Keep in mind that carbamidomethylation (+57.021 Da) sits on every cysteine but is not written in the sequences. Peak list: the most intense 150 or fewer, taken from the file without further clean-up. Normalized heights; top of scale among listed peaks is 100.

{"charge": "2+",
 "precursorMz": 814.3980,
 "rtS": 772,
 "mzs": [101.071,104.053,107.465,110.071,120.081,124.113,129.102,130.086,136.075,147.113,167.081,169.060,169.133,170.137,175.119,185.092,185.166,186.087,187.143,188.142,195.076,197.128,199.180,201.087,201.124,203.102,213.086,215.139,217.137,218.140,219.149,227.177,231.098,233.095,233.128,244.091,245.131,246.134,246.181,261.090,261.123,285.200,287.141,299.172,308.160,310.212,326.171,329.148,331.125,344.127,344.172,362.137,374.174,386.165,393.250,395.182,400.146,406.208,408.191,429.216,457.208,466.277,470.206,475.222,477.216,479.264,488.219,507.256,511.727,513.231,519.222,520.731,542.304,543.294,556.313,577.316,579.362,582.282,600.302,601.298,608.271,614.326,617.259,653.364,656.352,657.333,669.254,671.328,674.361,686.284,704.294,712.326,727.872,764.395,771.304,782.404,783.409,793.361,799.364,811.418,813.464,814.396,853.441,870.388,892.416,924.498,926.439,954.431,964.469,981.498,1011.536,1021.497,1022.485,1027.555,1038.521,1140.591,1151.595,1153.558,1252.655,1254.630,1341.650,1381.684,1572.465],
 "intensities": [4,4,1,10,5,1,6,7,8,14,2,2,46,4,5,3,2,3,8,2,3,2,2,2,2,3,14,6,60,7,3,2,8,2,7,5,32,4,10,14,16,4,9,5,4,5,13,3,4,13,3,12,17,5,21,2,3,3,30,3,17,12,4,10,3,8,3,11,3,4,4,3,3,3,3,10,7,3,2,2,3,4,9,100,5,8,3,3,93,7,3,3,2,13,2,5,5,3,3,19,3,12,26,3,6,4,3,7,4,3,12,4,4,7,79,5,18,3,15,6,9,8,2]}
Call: [Acetyl]-MLSNESLHPPAFSR
Chance of being right: 0.99
Mods: acetylation on the N-terminus; Formula: C71H110N20O22S; Precursor neutral mass: 1626.781 Da; Order not shown by the fragments: P10-S13
Explained peaks:
- 104.053: imm(M)
- 110.071: imm(H)
- 120.081: imm(F)
- 175.119: y1
- 287.141: b2
- 331.125: int(SNE)
- 374.174: b3
- 406.208: y7++
- 470.206: b4-H2O
- 488.219: b4
- 577.316: y5
- 617.259: b5
- 656.352: y6-H2O
- 657.333: y6-NH3
- 671.328: y12++
- 674.361: y6
- 686.284: b6-H2O
- 704.294: b6
- 727.872: y13++
- 799.364: b7-H2O
- 811.418: y7
- 814.396: prec++
- 924.498: y8
- 926.439: a8
- 954.431: b8
- 1011.536: y9
- 1140.591: y10
- 1254.630: y11
- 1341.650: y12
Likely co-fragmented peptide: LMETLGQAEPYFVK (2+), giving y1 147.113, b2 245.131, y2 246.181, y3 393.250, b4 475.222, y4 556.313, y5 653.364, y6 782.404, y7 853.441, y8 981.498, y9 1038.521, y11 1252.655

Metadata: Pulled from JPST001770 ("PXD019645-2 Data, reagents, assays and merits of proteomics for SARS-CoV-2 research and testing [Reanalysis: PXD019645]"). The peptides come from proteins digested with trypsin. The instrument in this experiment was Orbitrap Fusion Lumos.